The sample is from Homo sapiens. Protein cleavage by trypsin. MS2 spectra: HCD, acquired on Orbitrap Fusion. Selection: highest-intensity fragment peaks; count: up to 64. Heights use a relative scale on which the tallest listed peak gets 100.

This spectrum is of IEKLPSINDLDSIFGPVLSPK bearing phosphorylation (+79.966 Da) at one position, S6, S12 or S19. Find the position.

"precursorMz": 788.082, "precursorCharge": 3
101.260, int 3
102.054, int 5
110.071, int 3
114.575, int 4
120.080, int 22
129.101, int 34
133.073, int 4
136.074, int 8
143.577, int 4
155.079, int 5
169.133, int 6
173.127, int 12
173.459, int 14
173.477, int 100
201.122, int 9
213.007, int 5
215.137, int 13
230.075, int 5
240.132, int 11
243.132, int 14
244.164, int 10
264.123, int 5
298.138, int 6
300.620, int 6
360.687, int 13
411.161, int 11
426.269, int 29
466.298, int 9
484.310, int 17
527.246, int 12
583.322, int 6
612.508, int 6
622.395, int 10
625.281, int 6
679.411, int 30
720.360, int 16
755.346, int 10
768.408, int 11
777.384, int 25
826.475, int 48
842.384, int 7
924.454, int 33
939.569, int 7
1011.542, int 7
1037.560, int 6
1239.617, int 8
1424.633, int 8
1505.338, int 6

Site: S19. Peptide: IEKLPSINDLDSIFGPVLS[Phospho]PK. Localization to S19 is in line with y6 at 720.360, y7 at 777.384 and y8 at 924.454; localization to S12 is not. Agreement with y6 at 720.360, y7 at 777.384 and y8 at 924.454 is found for S19 but not for S6.

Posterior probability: 0.99
Peak assignments: 244.164 y2 | 411.161 y3 | 720.360 y6 | 360.687 y6 2+ | 777.384 y7 | 924.454 y8 | 243.132 b2 | 484.310 b4 | 129.101 y1-H2O | 426.269 y4-H3PO4 | 622.395 y6-H3PO4 | 679.411 y7-H3PO4 | 826.475 y8-H3PO4 | 939.569 y9-H3PO4 | 466.298 b4-H2O | 215.137 a2 | 155.079 internal-GP | 173.127 internal-SI-CO | 201.122 internal-SI | 230.075 internal-ND | 527.246 internal-PSIND | 102.054 imm E | 120.080 imm F